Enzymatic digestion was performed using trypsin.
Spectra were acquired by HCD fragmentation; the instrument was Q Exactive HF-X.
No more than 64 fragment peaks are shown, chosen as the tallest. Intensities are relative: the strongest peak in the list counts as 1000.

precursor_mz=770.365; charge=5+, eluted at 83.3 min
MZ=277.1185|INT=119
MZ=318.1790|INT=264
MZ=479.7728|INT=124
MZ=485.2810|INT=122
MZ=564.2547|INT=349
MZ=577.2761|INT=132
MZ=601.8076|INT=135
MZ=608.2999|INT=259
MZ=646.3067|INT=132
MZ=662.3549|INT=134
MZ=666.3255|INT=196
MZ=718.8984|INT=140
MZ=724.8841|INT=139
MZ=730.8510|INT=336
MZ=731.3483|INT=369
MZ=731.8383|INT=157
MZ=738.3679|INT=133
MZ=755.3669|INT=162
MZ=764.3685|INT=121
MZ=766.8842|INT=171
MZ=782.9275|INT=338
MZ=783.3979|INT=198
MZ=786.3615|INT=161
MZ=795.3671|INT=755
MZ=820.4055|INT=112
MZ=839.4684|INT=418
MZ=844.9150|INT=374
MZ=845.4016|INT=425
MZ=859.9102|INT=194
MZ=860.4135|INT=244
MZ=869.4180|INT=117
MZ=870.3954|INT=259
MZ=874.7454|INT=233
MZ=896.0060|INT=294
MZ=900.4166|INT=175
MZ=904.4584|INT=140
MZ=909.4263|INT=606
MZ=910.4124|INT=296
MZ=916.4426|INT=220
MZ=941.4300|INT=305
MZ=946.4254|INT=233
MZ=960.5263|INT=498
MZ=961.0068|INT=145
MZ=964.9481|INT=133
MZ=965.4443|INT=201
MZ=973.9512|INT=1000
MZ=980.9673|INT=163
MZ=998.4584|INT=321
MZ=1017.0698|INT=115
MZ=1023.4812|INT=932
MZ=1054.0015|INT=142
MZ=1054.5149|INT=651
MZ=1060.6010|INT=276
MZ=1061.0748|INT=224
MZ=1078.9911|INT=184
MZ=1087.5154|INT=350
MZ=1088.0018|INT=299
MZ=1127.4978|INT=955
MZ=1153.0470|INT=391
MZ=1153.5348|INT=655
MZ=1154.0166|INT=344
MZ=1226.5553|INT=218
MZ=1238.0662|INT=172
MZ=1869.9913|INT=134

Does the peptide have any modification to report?
Negative.

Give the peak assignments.
479.7728 y_8(2+) | 601.8076 y_10(2+) | 666.3255 y_11(2+) | 730.8510 y_12(2+) | 795.3671 y_13(2+) | 844.9150 y_14(2+) | 909.4263 y_15(2+) | 973.9512 y_16(2+) | 1023.4812 y_17(2+) | 1087.5154 y_18(2+) | 1153.0470 y_19(2+) | 1238.0662 y_21(2+) | 874.7454 y_22(3+) | 608.2999 b_5 | 755.3669 b_6 | 870.3954 b_7 | 941.4300 b_8 | 998.4584 b_9 | 1127.4978 b_10 | 564.2547 b_10(2+) | 1226.5553 b_11 | 786.3615 y_13-H2O(2+) | 900.4166 y_15-H2O(2+) | 964.9481 y_16-H2O(2+) | 965.4443 y_16-NH3(2+) | 1078.9911 y_18-NH3(2+) | 318.1790 internal FGI | 731.3483 y_12(2+)+i

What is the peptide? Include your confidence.
LEHEVFDAGEVFGIMQVEEVEEEEDEAAREVRK, probability 99%